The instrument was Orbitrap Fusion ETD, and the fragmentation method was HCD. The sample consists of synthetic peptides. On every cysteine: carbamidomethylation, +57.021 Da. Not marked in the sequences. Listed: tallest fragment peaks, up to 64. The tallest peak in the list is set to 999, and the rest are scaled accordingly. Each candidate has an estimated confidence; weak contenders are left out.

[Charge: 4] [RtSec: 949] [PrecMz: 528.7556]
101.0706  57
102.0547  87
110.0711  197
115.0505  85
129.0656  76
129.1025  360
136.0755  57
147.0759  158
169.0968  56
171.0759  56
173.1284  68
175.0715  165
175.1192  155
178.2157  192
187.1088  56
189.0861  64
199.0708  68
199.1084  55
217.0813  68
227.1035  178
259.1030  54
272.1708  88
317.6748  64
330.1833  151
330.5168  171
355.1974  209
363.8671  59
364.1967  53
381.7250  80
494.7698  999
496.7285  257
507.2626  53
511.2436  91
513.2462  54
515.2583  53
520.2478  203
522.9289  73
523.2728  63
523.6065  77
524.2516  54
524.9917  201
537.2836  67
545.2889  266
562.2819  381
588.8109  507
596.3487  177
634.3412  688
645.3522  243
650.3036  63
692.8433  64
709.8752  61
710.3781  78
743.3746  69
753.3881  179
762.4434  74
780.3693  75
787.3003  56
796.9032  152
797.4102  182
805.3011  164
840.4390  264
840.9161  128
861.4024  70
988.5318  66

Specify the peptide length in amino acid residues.
21 amino acid residues.

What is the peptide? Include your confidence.
GGGSSSSSSELSTPEKPPHQR
Match probability: 0.99

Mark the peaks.
101.0706	imm(Q)
102.0547	imm(E)
110.0711	imm(H)
115.0505	b2
147.0759	internal-SS-CO
171.0759	internal-ST-H2O
175.0715	internal-SS
175.1192	y1
189.0861	internal-ST
199.0708	internal-SE-H2O
199.1084	internal-TP
217.0813	internal-SE
227.1035	internal-PE
259.1030	b4
317.6748	y5++
330.1833	y8+++
330.5168	y8+++ M+1
355.1974	internal-PEK
363.8671	y9+++
364.1967	y9+++ M+1
381.7250	y6++
494.7698	y8++
524.2516	precursor-H2O++++
537.2836	y4
545.2889	y9++
588.8109	y10++
634.3412	y5
645.3522	y11++
709.8752	y12++
710.3781	y12++ M+1
753.3881	y13++
762.4434	y6
796.9032	y14++
797.4102	y14++ M+1
805.3011	b10-H2O
988.5318	y8

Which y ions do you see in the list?
y1, y4, y5, y6, y8, y9, y10, y11, y12, y13 and y14.